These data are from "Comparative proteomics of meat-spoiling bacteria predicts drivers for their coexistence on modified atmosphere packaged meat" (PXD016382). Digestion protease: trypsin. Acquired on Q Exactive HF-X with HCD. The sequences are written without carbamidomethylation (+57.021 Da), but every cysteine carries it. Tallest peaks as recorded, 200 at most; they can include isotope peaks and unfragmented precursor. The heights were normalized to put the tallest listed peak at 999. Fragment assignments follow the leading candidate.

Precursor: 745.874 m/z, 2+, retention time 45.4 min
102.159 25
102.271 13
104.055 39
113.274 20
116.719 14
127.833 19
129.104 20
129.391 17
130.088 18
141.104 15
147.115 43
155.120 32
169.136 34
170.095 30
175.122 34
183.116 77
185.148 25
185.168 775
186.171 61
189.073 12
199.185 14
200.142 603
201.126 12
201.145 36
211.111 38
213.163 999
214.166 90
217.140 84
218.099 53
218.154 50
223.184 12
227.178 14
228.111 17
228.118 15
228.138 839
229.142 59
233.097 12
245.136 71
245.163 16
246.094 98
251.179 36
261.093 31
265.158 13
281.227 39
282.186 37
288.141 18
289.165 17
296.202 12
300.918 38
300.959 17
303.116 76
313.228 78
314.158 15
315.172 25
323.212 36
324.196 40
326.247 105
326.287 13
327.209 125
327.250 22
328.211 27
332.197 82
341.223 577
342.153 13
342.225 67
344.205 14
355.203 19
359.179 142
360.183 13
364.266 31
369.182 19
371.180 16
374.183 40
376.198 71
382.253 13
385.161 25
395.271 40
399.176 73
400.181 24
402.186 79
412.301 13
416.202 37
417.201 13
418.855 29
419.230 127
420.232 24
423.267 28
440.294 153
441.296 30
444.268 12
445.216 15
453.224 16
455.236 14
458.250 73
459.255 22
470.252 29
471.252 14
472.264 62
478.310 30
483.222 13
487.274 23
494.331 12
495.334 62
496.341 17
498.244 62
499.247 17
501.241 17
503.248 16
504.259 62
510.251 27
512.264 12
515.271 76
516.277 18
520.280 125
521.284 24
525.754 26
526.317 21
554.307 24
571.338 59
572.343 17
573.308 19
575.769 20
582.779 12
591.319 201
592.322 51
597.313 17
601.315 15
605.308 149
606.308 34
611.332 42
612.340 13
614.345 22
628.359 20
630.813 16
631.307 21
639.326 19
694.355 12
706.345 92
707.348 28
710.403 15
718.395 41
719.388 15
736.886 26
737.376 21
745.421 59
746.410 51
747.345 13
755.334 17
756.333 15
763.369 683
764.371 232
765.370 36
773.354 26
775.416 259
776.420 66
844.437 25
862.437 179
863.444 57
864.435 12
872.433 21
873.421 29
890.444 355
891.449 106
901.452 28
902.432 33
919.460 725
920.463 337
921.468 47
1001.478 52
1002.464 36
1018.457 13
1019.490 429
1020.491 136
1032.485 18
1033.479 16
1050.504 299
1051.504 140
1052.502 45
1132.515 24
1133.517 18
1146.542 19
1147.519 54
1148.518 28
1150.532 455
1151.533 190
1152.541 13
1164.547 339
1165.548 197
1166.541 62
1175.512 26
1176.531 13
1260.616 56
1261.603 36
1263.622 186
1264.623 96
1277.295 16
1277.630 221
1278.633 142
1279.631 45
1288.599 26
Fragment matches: M immonium (104.055), y1 (175.122), a2 (200.142), a2 isotope (201.145), b2-NH3 (211.111), b2 (228.138), b2 isotope (229.142), y2 (289.165), a3 (313.228), b3-H2O (323.212), b3-NH3 (324.196), b3 (341.223), b3 isotope (342.225), y3 (376.198), a4 (444.268), b4-NH3 (455.236), b4 (472.264), y9-H2O++ (501.241), y4 (504.259), y9++ (510.251), y10++ (575.769), b5 (601.315), y5 (605.308), y5 isotope (606.308), y6 (718.395), b7 (773.354), y7 (775.416), y7 isotope (776.420), y8-H2O (872.433), y8-NH3 (873.421), y8 (890.444), y8 isotope (891.449), y9-H2O (1001.478), y9-NH3 (1002.464), y9 (1019.490), y9 isotope (1020.491), y10-H2O (1132.515), y10-H2O isotope (1133.517), y10 (1150.532), y10 isotope (1151.533), y10 2nd isotope (1152.541), y11 (1263.622), y11 isotope (1264.623)
Top hit: NLLMEN[Deamidated]GITQSNR (confidence 99%)
Monoisotopic mass: 1489.7195 Da; Backbone bonds with an ion: 11 of 12; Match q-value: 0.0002; Order taken from the database: N1-L2